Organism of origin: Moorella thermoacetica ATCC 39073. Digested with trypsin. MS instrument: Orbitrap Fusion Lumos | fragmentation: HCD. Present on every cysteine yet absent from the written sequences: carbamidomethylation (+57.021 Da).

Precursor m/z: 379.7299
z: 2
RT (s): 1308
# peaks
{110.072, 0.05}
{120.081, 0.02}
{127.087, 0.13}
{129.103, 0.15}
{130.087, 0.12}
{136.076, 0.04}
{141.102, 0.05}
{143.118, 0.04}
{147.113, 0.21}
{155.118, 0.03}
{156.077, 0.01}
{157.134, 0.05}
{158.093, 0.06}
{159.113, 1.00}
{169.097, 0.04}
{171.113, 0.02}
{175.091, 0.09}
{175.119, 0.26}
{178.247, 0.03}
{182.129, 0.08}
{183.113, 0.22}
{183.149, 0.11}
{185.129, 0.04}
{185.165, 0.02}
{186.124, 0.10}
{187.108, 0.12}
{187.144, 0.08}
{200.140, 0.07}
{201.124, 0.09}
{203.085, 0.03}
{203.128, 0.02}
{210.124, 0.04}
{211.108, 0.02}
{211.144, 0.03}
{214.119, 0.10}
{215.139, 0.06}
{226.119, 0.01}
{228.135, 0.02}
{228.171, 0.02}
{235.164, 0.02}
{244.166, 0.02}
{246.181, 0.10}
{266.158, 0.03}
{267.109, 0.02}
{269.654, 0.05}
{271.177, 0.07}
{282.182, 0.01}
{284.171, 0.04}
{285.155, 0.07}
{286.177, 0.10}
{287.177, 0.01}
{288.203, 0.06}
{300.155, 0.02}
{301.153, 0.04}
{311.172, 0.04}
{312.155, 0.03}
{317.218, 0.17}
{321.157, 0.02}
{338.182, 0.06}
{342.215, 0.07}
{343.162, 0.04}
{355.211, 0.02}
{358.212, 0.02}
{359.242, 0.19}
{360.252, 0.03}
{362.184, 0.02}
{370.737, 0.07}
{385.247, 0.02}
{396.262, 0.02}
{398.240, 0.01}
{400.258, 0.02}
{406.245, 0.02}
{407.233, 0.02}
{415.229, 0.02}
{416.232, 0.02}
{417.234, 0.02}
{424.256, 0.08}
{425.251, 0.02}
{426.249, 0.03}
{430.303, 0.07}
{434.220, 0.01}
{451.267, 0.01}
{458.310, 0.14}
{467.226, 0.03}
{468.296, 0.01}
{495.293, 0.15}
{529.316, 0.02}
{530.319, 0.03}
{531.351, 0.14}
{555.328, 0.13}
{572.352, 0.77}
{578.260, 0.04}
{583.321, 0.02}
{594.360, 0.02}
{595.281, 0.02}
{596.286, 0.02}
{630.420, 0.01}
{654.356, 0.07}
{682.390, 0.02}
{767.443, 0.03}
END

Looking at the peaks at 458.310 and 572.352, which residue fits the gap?
The step is 114.042; asparagine (N) has residue mass 114.043 and matches it.

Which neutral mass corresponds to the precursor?
A neutral mass of 757.445 Da follows from (m/z − 1.00728) × 2.

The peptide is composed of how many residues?
It has 7 residues.

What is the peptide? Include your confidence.
SVNVALR
Est. probability: 98%
Other possibilities: none close

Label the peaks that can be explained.
159.113 -> a2, 572.352 -> y5, 175.119 -> y1, 359.242 -> y3, 458.310 -> y4, 555.328 -> y5-NH3, 187.108 -> b2, 186.124 -> int VN-CO, 214.119 -> int VN, 285.155 -> int NVA, 342.215 -> y3-NH3, 271.177 -> y2-NH3, 288.203 -> y2, 158.093 -> y1-NH3, 157.134 -> int AL-CO, 301.153 -> b3, 143.118 -> int VA-CO, 185.129 -> int AL, 169.097 -> b2-H2O, 171.113 -> int VA, 398.240 -> int NVAL